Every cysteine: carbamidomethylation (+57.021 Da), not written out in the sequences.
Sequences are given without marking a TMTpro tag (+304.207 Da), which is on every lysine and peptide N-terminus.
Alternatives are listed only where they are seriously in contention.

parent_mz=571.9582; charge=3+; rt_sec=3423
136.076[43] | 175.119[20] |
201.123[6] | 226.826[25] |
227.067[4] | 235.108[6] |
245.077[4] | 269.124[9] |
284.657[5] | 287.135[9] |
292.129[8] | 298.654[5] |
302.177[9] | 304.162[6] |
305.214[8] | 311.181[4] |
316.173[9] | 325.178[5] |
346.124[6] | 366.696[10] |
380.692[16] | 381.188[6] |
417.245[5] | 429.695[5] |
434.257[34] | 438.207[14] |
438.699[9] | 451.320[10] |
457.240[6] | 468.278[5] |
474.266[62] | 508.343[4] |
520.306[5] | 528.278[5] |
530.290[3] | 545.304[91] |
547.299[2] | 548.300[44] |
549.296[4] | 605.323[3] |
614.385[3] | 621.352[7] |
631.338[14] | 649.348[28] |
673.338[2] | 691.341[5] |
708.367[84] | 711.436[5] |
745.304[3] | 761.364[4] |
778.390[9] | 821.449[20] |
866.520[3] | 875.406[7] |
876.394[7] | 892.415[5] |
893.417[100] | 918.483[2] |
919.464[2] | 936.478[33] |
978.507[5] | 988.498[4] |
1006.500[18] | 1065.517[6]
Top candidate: ENTEDLYAGIER (99%)
PTMs: only the fixed ones | Chemical formula: C67[13C]7H117N17[15N]2O27 | Monoisotopic mass: 1712.8542 Da | Matched intensity: 79% | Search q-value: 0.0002 | Source protein: 3-isopropylmalate dehydrogenase (leuB, Q6MNJ0) | Residues: 117-128 | Order not shown by the fragments: none
Peak identities: 175.119 y1+ +R, 304.162 y2+ +E, 417.245 y3+ +I, 474.266 y4+ +G, 545.304 y5+ +A, 708.367 y6+ +Y, 821.449 y7+ +L, 936.478 y8+ +D, 1065.517 y9+ +E, 434.257 b1+ +E, 548.300 b2+ +N, 649.348 b3+ +T, 778.390 b4+ +E, 893.417 b5+ +D, 1006.500 b6+ +L, 287.135 y2-NH3+, 457.240 y4-NH3+, 528.278 y5-NH3+, 691.341 y6-NH3+, 530.290 b2-H2O+, 631.338 b3-H2O+, 761.364 b4-NH3+, 875.406 b5-H2O+, 876.394 b5-NH3+, 988.498 b6-H2O+, 520.306 a2+, 621.352 a3+, 978.507 a6+, 227.067 internal ED-H2O, 235.108 internal YA, 245.077 internal ED, 292.129 internal YAG, 346.124 internal TED, 136.076 imm Y, 305.214 tag ion

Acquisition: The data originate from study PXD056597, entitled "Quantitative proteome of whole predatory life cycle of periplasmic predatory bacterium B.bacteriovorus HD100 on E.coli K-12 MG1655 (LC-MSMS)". The sample under study is from Bdellovibrio bacteriovorus HD100. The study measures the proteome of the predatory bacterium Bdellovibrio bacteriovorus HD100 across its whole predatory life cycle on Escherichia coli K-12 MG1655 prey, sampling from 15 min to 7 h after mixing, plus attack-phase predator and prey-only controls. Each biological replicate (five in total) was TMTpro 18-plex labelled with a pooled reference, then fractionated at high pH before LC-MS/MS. Recorded for this sample: strain: HD100 and K-12 MG1655; material: cell pellet; genotype: wild type; medium: Ca/HEPES buffer. Peptides were produced with trypsin as the protease. Data acquired on Orbitrap Fusion Lumos.